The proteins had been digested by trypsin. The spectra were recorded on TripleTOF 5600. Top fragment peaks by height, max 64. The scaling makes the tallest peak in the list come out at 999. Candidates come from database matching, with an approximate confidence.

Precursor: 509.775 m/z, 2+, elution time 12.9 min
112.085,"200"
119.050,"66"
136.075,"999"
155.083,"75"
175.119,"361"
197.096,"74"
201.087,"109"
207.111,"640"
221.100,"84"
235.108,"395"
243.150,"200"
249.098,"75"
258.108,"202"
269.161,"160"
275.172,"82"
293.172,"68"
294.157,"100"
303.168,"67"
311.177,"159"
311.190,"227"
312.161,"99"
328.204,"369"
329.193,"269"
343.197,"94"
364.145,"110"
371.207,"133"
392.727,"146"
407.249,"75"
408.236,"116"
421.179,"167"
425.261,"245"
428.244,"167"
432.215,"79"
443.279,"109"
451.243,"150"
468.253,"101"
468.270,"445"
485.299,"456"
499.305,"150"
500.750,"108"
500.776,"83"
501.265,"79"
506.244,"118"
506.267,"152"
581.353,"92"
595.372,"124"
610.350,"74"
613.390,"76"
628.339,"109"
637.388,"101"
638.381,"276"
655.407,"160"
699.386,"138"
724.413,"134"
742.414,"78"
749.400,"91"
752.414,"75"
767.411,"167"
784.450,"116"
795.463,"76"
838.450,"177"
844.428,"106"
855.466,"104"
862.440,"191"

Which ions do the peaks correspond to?
112.085 is immonium R-17, 136.075 is immonium Y, 155.083 is int(PG), 175.119 is y1, 201.087 is int(AE), 207.111 is a2, 235.108 is b2, 243.150 is y4^2, 258.108 is int(AEG), 328.204 is y6^2, 364.145 is b3, 371.207 is y3-17, 392.727 is y7^2, 421.179 is b4, 428.244 is y8^2, 468.270 is y4-17, 485.299 is y4, 500.776 is prec-18^2, 501.265 is prec-17^2, 581.353 is y5-17, 638.381 is y6-17, 655.407 is y6, 767.411 is y7-17, 784.450 is y7, 838.450 is y8-17, 844.428 is b8, 855.466 is y8

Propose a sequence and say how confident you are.
YAEGLPGRR
Assignment confidence: very strong

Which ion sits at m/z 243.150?
The ion y4^2 accounts for m/z 243.150: the last 4 residues (PGRR), charge 2+.